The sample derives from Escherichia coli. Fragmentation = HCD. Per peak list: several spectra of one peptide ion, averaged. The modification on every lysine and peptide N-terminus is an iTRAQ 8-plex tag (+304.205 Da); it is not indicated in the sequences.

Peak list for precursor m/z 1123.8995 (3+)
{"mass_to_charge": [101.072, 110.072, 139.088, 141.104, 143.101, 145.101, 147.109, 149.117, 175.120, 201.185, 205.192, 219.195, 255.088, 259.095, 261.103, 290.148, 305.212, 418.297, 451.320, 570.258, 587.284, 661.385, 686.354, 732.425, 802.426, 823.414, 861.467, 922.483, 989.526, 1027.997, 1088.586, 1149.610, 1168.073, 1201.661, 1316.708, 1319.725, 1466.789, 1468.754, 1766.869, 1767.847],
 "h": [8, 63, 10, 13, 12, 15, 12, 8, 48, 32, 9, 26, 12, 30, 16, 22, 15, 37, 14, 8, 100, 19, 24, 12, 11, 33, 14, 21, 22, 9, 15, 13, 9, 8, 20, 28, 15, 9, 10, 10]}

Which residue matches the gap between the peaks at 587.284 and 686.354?
Peak-to-peak difference 99.070; matches valine (V), residue mass 99.068.

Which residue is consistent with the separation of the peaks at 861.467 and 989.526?
That is a gap of 128.059, so it matches glutamine (Q) (residue mass 128.059).

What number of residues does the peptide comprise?
Peptide length = 27 residues.

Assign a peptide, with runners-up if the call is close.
{"LNEAEQVLDMFGDHFGLNIVHVPAEDR": 0.99}

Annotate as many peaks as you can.
587.28 y5
110.07 H immonium
175.12 y1
418.30 b1
823.41 y7
1319.73 y12
686.35 y6
290.15 y2
989.53 b6
922.48 y8
1316.71 b9
661.39 b3
305.21 whole tag
1466.79 y13
1088.59 b7
861.47 b5
1149.61 y10
732.43 b4
802.43 y14^2+
1766.87 b13
1767.85 b13 isotope
1168.07 b18^2+
570.26 y5-NH3
101.07 Q immonium